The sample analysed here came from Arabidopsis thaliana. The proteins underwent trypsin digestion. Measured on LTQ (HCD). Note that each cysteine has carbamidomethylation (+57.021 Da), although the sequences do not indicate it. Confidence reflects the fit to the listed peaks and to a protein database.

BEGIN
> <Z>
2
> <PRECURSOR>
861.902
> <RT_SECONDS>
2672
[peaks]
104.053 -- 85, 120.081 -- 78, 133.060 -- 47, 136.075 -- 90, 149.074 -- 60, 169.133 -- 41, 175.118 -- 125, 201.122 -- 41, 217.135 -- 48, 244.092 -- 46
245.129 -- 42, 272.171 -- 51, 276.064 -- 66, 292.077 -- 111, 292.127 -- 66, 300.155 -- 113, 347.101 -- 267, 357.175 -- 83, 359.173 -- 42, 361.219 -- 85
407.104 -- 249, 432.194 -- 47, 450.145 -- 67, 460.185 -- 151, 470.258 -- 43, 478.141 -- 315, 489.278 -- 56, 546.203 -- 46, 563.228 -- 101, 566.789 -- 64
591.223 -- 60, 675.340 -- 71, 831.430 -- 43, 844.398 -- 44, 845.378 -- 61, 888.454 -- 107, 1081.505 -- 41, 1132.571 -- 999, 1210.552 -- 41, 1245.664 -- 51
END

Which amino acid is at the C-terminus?
Residue: arginine (R).

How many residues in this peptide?
The peptide is 17 residues long.

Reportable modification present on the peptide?
Nope.

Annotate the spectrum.
175.118 is y1 | 489.278 is y5 | 675.340 is y7 | 831.430 is y9 | 888.454 is y10 | 1132.571 is y12 | 566.789 is y12^2+ | 1245.664 is y13 | 292.077 is b2 | 407.104 is b3 | 478.141 is b4 | 591.223 is b5 | 450.145 is a4 | 563.228 is a5 | 217.135 is internal PF-CO | 245.129 is internal PF | 276.064 is internal CD | 300.155 is internal DAL | 347.101 is internal CDA | 460.185 is internal CDAL | 104.053 is imm(M) | 120.081 is imm(F)

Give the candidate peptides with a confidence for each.
MCDALPFGGVGESGIGR, 0.99

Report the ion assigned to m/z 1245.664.
It is y13 at m/z 1245.664: the last 13 residues (LPFGGVGESGIGR), charge 1+.

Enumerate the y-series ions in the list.
y1, y5, y7, y9, y10, y12 and y13.